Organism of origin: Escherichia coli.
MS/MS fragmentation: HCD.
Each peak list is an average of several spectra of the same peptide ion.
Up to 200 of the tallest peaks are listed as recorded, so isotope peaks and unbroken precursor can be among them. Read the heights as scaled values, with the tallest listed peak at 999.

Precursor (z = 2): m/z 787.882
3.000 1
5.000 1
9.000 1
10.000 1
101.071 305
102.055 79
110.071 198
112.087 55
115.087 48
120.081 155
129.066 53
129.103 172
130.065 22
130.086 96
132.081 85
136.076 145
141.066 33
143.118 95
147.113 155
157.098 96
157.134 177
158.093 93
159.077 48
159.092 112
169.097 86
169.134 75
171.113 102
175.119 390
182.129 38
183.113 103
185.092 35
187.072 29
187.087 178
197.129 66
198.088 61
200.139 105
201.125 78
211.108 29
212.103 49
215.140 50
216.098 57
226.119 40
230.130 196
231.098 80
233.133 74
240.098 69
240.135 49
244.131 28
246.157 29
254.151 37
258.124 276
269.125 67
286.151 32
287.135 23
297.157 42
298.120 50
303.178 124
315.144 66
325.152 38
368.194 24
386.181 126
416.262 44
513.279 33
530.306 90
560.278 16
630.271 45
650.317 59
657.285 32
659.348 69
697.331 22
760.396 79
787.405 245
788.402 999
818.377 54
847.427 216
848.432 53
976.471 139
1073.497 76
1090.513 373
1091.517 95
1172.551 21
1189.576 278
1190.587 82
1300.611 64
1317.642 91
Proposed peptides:
- AWQVNESTENIGAR, secure
PTMs: none; Protein match: ATP-dependent protease ATPase subunit HslU (hslU, P0A6H5); Position in protein: 380-393; Residues the ladder does not order: A1-W2
What each peak is: Q immonium at 101.07 | E immonium at 102.06 | R-NH3 immonium at 112.09 | int GA at 129.07 | int IG-CO at 143.12 | y1-NH3+ at 158.09 | W immonium at 159.09 | int IG at 171.11 | y1+ at 175.12 | a2+ at 230.13 | int TE at 231.10 | y2+ at 246.16 | b2+ at 258.12 | y3-NH3+ at 286.15 | y3+ at 303.18 | int WQ at 315.14 | b3+ at 386.18 | y4+ at 416.26 | y5-NH3+ at 513.28 | y5+ at 530.31 | y12-H2O++ at 650.32 | y6+ at 659.35 | y7+ at 760.40 | y8+ at 847.43 | y8+ 13C at 848.43 | y9+ at 976.47 | y10-NH3+ at 1073.50 | y10+ at 1090.51 | y10+ 13C at 1091.52 | y11-NH3+ at 1172.55 | y11+ at 1189.58 | y11+ 13C at 1190.59 | y12-NH3+ at 1300.61 | y12+ at 1317.64